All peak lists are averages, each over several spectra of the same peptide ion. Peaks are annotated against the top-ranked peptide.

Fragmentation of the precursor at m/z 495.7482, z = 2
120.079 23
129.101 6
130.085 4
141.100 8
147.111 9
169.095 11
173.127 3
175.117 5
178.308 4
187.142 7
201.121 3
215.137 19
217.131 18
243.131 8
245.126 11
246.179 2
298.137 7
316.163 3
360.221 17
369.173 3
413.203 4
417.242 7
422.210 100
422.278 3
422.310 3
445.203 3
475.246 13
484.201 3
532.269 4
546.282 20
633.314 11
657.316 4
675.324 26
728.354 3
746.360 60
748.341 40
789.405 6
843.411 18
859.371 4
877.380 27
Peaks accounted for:
mz,ion
422.210,y9^2+
746.360,y8
675.324,y7
120.079,immonium F
546.282,y6
217.131,a2
843.411,y9
360.221,y4
475.246,y5
245.126,b2
169.095,internal PA
147.111,y1
141.100,internal PA-28
298.137,internal PAE
129.101,y1-18
130.085,y1-17
657.316,y7-18
413.203,y9-18^2+
316.163,b3
484.201,internal PAEAN[Deamidated]
369.173,internal PAEA
445.203,b4
728.354,y8-18
246.179,y2
Candidates:
1. FPAEAN[Deamidated]GGVK (99%)
Order taken from the database: none

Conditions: Organism of origin: Escherichia coli. Fragmented by HCD.